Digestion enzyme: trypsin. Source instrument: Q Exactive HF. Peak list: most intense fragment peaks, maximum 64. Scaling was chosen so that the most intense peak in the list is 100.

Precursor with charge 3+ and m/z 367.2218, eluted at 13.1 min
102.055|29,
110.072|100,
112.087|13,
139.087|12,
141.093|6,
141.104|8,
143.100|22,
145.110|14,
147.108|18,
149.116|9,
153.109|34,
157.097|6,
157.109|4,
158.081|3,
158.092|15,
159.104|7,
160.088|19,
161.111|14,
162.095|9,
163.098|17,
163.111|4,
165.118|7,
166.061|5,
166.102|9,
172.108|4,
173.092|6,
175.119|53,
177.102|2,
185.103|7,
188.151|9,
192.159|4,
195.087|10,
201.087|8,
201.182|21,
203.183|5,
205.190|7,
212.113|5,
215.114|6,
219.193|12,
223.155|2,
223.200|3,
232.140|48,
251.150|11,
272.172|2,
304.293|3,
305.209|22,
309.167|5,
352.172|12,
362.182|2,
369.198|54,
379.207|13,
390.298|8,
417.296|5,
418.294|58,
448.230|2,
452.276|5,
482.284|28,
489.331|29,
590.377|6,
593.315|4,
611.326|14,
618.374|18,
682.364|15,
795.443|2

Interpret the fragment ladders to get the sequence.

Precursor m/z 367.2218, charge 3+, neutral mass 1098.644 Da.

Beginning at water plus a proton (19.018), read the y ions from the C-terminus:
y1 175.119: +156.101 = R
y2 232.140: +57.021 = G
y3 369.198: +137.058 = H
y4 482.284: +113.086 = L/I
y5 611.326: +129.042 = E
y6 682.364: +71.038 = A
MH+ - last y ion: 417.29 = L/I with the terminal +304.21

The b series goes from the N-terminus, and its starting value is a proton (1.007):
b1 418.294: +417.287 = L/I with the terminal +304.21
b2 489.331: +71.037 = A
b3 618.374: +129.043 = E

Peptide: [iTRAQ8plex]-LAELHGR | calculated mass: 1098.645 Da. Caveat: nothing in these steps tells L from I.

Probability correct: 99%
Identified fragments:
175.119 → y1
232.140 → y2
369.198 → y3
185.103 → y3++
482.284 → y4
611.326 → y5
682.364 → y6
418.294 → b1
489.331 → b2
618.374 → b3
157.109 → y1-H2O
158.092 → y1-NH3
215.114 → y2-NH3
352.172 → y3-NH3
593.315 → y5-H2O
390.298 → a1
590.377 → a3
173.092 → internal AE-CO
195.087 → internal HG
201.087 → internal AE
223.155 → internal LH-CO
251.150 → internal LH
102.055 → imm. E
110.072 → imm. H
112.087 → imm. R-NH3